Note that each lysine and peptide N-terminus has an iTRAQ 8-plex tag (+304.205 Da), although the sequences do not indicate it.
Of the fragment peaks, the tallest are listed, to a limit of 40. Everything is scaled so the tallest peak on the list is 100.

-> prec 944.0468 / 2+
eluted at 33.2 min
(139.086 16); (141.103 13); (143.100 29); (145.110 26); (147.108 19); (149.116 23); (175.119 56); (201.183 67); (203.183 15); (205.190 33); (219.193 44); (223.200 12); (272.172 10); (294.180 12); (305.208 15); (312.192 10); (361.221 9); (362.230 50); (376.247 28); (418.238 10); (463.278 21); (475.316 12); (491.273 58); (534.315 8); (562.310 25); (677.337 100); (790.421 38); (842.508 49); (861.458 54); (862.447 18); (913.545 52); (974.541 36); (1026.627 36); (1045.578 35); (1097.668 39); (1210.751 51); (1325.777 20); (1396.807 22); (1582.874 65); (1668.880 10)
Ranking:
- GEADLAIAPLTLTAAR (near certain, 99%)
Modified residues: only the fixed ones | Chemical formula: C76[13C]7H143N22[15N]O26 | Theoretical neutral mass: 1886.0780 Da | Precursor error: +0.6 ppm | Matched intensity: 63% | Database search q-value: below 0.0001 | Protein: Glutamate receptor (A0A3Q1H3Y7) | Order not shown by the fragments: P9-L12, T13-A15
Fragment matches: y1 at 175.119, PLT-H2O internal at 294.180, PLT internal at 312.192, b1 at 362.230, y4 at 418.238, a2 at 463.278, b2 at 491.273, a3 at 534.315, b3 at 562.310, b4 at 677.337, b5 at 790.421, y8 at 842.508, b6 at 861.458, y9 at 913.545, b7 at 974.541, y10 at 1026.627, b8 at 1045.578, y11 at 1097.668, y12 at 1210.751, y13 at 1325.777, y14 at 1396.807

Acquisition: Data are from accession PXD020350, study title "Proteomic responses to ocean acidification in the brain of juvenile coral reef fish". The sample analysed here came from Acanthochromis polyacanthus. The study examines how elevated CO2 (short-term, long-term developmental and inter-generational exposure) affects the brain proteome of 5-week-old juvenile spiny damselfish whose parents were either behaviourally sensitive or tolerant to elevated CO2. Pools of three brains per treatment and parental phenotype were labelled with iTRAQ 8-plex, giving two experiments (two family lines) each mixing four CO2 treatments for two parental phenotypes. Conditions of this sample: material: whole brain; time: juvenile, 5 weeks old; extract: protein, tryptic peptides, SCX fractionated; mixed channels: control and elevated CO2 (short-term, long-term, inter-generational) for sensitive and tolerant parental phenotypes. Cleaved with trypsin. The measurements were made on Q Exactive HF.